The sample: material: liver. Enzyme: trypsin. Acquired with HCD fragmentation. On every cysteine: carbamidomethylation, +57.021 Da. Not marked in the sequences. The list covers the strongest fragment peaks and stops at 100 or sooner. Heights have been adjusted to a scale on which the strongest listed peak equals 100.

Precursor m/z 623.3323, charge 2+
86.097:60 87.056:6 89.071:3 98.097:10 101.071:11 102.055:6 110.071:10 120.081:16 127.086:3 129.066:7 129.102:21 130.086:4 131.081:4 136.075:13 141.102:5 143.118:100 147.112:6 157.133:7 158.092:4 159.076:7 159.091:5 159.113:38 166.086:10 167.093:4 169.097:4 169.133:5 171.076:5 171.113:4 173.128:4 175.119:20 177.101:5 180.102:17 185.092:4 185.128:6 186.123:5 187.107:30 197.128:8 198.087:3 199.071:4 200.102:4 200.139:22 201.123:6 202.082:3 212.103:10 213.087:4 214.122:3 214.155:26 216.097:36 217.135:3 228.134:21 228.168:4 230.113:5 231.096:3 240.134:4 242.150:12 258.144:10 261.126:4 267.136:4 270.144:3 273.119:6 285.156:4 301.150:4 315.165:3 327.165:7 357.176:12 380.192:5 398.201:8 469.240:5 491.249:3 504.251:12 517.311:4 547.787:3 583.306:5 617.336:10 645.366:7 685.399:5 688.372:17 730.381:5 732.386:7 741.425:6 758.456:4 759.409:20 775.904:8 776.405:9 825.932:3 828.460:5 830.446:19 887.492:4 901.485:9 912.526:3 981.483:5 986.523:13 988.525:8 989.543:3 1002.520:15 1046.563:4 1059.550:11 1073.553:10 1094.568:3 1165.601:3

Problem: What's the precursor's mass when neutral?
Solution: It is 1244.650 Da, since (m/z − 1.00728) × 2 gives that value.

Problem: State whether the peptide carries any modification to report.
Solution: No, none to report.

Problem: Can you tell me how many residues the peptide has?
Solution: 13 residues in total.

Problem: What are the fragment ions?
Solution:
| m/z | ion |
|---|---|
| 175.119 | y1 +R |
| 504.251 | y4 +SQN |
| 617.336 | y5 +L |
| 688.372 | y6 +A |
| 759.409 | y7 +A |
| 830.446 | y8 +A |
| 901.485 | y9 +A |
| 1059.550 | y11 +AS |
| 187.107 | b2 +SV |
| 258.144 | b3 +A |
| 158.092 | y1-NH3 |
| 169.097 | b2-H2O |
| 240.134 | b3-H2O |
| 327.165 | b4-H2O |
| 398.201 | b5-H2O |
| 469.240 | b6-H2O |
| 159.113 | a2 |
| 212.103 | ASA-H2O internal |
| 230.113 | ASA internal |
| 285.156 | AAAA internal |
| 301.150 | ASAA internal |
| 86.097 | imm. L/I |
| 87.056 | imm. N |
| 101.071 | imm. Q |

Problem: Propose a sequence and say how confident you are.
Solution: SVASAAAALSQNR
Posterior probability: 0.99

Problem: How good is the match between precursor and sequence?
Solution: Error in ppm: +2.2 (calculated m/z 623.3309).

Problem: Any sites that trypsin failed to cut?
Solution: Missed sites: 0.

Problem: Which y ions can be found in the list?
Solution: y1, y4, y5, y6, y7, y8, y9 and y11.

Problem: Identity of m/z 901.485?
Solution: m/z 901.485 is assigned as y9, that is, the last 9 residues (AAAALSQNR), charge 1+.